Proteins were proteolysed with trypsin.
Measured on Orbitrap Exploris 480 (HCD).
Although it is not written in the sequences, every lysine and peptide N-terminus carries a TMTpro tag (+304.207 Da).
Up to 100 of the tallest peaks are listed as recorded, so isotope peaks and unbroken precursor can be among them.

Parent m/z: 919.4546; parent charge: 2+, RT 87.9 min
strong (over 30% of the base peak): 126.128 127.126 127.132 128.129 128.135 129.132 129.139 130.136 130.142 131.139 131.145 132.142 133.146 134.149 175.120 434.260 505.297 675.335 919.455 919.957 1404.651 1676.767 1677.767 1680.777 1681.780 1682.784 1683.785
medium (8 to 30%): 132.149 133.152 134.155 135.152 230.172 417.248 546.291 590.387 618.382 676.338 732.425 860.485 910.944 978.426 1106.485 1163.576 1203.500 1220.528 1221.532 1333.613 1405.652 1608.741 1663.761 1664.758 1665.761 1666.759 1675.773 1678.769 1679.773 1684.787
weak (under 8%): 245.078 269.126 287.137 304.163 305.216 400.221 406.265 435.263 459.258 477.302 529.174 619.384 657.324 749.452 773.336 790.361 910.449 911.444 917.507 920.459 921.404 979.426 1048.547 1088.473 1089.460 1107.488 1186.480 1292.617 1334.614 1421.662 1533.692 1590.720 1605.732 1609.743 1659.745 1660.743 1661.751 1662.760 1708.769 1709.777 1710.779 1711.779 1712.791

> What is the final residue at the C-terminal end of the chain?
Arginine, R.

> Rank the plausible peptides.
- EAINQGMDEELER, very high, 99%

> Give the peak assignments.
* 126.128 = reporter
* 127.126 = reporter
* 127.132 = reporter
* 128.129 = reporter
* 128.135 = reporter
* 129.132 = reporter
* 129.139 = reporter
* 130.136 = reporter
* 130.142 = reporter
* 131.139 = reporter
* 131.145 = reporter
* 132.142 = reporter
* 132.149 = reporter
* 133.146 = reporter
* 133.152 = reporter
* 134.149 = reporter
* 134.155 = reporter
* 135.152 = reporter
* 175.120 = y_1
* 245.078 = internal DE
* 287.137 = y_2-17
* 304.163 = y_2
* 305.216 = whole tag
* 400.221 = y_3-17
* 406.265 = a_1
* 417.248 = y_3
* 434.260 = b_1
* 435.263 = b_1 isotope
* 477.302 = a_2
* 505.297 = b_2
* 546.291 = y_4
* 590.387 = a_3
* 618.382 = b_3
* 619.384 = b_3 isotope
* 657.324 = y_5-18
* 675.335 = y_5
* 676.338 = y_5 isotope
* 732.425 = b_4
* 773.336 = y_6-17
* 790.361 = y_6
* 860.485 = b_5
* 910.449 = precursor-18(2+)
* 910.944 = precursor-17(2+)
* 911.444 = precursor-17(2+) isotope
* 917.507 = b_6
* 919.455 = precursor(2+)
* 919.957 = precursor(2+) isotope
* 920.459 = precursor(2+) 2nd isotope
* 921.404 = y_7
* 978.426 = y_8
* 979.426 = y_8 isotope
* 1048.547 = b_7
* 1088.473 = y_9-18
* 1089.460 = y_9-17
* 1106.485 = y_9
* 1107.488 = y_9 isotope
* 1163.576 = b_8
* 1203.500 = y_10-17
* 1220.528 = y_10
* 1221.532 = y_10 isotope
* 1292.617 = b_9
* 1333.613 = y_11
* 1334.614 = y_11 isotope
* 1404.651 = y_12
* 1405.652 = y_12 isotope
* 1421.662 = b_10

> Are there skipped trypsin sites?
No missed cleavages.